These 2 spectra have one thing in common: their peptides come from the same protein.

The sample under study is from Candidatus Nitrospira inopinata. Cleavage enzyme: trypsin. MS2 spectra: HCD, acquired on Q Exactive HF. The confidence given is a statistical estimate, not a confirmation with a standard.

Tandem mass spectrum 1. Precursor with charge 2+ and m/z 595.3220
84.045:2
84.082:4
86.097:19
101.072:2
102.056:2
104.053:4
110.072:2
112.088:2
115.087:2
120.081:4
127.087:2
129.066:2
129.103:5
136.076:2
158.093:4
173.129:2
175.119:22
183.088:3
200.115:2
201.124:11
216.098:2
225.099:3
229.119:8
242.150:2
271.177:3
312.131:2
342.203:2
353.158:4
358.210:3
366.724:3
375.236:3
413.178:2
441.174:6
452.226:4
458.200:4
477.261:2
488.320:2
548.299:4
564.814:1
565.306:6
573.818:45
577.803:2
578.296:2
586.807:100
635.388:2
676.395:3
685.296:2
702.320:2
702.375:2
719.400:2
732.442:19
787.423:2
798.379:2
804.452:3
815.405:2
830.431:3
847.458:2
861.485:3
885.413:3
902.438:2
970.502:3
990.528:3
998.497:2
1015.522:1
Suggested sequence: (carb)-REEPFLSLR, 0.85; or something unlisted, 0.15
Peak identities: y1 = 175.119 | y3 = 375.236 | y4 = 488.320 | y5 = 635.388 | y6 = 732.442 | y6²⁺ = 366.724 | y7 = 861.485 | y8 = 990.528 | b1 = 200.115 | b3 = 458.200 | b5 = 702.320 | b6 = 815.405 | b7 = 902.438 | b8 = 1015.522 | y1-NH3 = 158.093 | y2-NH3 = 271.177 | y3-NH3 = 358.210 | b2-NH3 = 312.131 | b3-NH3 = 441.174 | b5-NH3 = 685.296 | b6-NH3 = 798.379 | b7-NH3 = 885.413 | b8-NH3 = 998.497 | parent-NH3²⁺ = 586.807 | internal LS-CO = 173.129 | internal LS = 201.124 | immonium E-H2O = 84.045 | immonium L/I = 86.097 | immonium E = 102.056 | immonium R-NH3 = 112.088 | immonium F = 120.081

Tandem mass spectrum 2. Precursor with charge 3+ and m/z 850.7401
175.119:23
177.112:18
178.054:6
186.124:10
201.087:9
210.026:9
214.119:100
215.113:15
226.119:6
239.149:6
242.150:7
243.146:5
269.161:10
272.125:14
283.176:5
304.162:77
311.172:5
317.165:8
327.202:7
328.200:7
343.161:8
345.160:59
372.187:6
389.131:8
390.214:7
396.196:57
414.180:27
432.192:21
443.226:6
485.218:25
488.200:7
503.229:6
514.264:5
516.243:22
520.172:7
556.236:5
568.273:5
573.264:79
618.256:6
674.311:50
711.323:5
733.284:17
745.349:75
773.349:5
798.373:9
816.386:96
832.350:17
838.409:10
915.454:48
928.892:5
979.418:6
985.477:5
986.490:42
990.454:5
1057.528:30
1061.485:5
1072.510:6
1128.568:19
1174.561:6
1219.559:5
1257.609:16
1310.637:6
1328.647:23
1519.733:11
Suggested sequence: SGLMSADDVFAKAEAAAVAATGPDER, 0.90
Peak identities: y1 = 175.119 | y2 = 304.162 | y4 = 516.243 | y5 = 573.264 | y6 = 674.311 | y7 = 745.349 | y8 = 816.386 | y9 = 915.454 | y10 = 986.490 | y11 = 1057.528 | y12 = 1128.568 | y13 = 1257.609 | y14 = 1328.647 | y5-NH3 = 556.236 | y8-H2O = 798.373 | y14-H2O = 1310.637 | y22-H2O²⁺ = 1072.510 | internal AE = 201.087 | internal AAA = 214.119 | internal AAV = 242.150 | internal AEA = 272.125 | internal AEAA = 343.161 | internal SADD = 389.131

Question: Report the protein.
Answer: YokE-like PH domain-containing protein (NITINOP_1903, A0A0S4KWS4).

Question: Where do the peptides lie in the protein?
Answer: SGLMSADDVFAKAEAAAVAATGPDER (2-27), REEPFLSLR (116-124).

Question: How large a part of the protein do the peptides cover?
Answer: The peptides include 35 of the 160 residues of the protein (22%).